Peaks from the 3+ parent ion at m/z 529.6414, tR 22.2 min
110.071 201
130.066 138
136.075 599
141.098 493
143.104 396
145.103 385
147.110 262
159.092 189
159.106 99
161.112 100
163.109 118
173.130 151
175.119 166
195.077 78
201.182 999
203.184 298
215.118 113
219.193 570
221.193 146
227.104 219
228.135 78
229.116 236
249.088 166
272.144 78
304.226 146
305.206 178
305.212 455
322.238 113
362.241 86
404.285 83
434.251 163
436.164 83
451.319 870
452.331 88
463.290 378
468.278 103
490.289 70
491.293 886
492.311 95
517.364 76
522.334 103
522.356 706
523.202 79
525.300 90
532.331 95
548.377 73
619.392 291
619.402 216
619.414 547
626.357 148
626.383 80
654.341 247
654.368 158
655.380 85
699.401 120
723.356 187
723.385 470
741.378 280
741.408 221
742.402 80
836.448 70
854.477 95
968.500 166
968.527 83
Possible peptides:
* (+304.21)-WYSLNPAK(+304.21) (prob. 99%)
PTMs: an iTRAQ 8-plex tag on the N-terminus and an iTRAQ 8-plex tag on K8; Molecular formula: C61[13C]14H115N17[15N]2O18; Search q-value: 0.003; Precursor neutral mass: 1585.902 Da; Order not fixed by the main ion series: none
Fragment matches:
  451.319 y1+
  522.356 y2+
  619.402 y3+
  491.293 b1+
  654.368 b2+
  741.378 b3+
  854.477 b4+
  968.527 b5+
  723.385 b3-H2O+
  836.448 b4-H2O+
  463.290 a1+
  626.357 a2+
  136.075 Imm-Y
  159.092 Imm-W
  305.212 whole tag

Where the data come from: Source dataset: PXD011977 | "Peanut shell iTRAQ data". Source species: Arachis hypogaea. Recorded for this sample: run type: fraction series; material: shell; extract: high-pH reversed-phase peptide fraction; itraq channels: mixed treatment conditions. Peptides were produced with trypsin as the protease. The instrument used was TripleTOF 5600.